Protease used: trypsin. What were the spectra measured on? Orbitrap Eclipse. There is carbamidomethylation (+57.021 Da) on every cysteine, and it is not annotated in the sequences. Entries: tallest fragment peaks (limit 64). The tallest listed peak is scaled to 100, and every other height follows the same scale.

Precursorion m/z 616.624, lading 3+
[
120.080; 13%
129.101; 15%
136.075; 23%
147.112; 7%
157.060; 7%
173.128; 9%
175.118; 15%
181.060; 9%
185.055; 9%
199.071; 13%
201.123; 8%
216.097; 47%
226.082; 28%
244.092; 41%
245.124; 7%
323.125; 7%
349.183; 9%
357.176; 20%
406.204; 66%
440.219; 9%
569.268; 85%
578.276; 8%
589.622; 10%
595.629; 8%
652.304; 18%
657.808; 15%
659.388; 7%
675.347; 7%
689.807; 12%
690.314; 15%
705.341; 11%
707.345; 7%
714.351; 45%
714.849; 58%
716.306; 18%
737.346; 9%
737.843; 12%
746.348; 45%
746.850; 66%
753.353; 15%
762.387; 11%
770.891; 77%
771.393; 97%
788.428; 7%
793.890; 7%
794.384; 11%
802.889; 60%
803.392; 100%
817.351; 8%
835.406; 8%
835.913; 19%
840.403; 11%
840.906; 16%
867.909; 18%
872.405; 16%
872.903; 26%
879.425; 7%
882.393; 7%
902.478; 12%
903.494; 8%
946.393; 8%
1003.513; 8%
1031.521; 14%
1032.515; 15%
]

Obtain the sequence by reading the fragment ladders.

Precursor (3+) at m/z 616.624: neutral mass 1846.850 Da.

y series, read from the C-terminus, beginning at water plus a proton (19.018):
y1 175.118: +156.100 = R
y3 349.183: +174.065 = maybe S + S
y4 406.204: +57.021 = G
y5 569.268: +163.064 = Y
y6 716.306: +147.038 = M(+15.99)
y7 817.351: +101.045 = T
y8 946.393: +129.042 = E
Mass difference, last y ion to MH+: 901.46 = a gap (residues unknown)

We read the b series from the N-terminus, starting from a proton (1.007):
b2 244.092: +243.085 = a gap that fits D + Q, or E + N, or G + W (order open)
b3 357.176: +113.084 = L/I
b ion 902.478: +545.302 = a gap (residues unknown)
b ion 1031.521: +129.043 = E

Combined: [gap 243.085]L[gap 545.302]ETM[Oxidation]YG[gap 174.065]R. These steps give only the mass of each gap. Any L could be I.

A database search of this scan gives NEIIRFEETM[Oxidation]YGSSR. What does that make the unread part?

Gap 243.085 -> NE (243.086)
Gap 545.302 -> IRFE (545.296)
Gap 174.065 -> SS (174.064)
Peptide mass: 1846.852 Da (calculated).

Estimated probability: 99%
Annotation: y(13)++ isotope 803.392; y(13)-CH4SO++ isotope 771.393; y(5) 569.268; y(13)-CH4SO++ 770.891; y(4) 406.204; y(12)++ isotope 746.850; y(13)++ 802.889; y(12)-CH4SO++ isotope 714.849; a(2) 216.097; y(12)++ 746.348; y(12)-CH4SO++ 714.351; b(2) 244.092; b(2)-H2O 226.082; immonium Y 136.075; b(3) 357.176; y(6)-CH4SO 652.304; y(6) 716.306; y(7)-CH4SO 753.353; b(8) isotope 1032.515; y(11)-CH4SO++ 657.808; y(1) 175.118; y(11)++ isotope 690.314; b(8) 1031.521; immonium F 120.080; y(12)-H2O++ isotope 737.843; b(7) 902.478; y(11)++ 689.807; y(13)-NH3++ 794.384; y(3) 349.183; y(12)-H2O++ 737.346; y(7) 817.351; y(8) 946.393; y(13)-H2O++ 793.890; y(2)-NH3 245.124; y(8)-CH4SO 882.393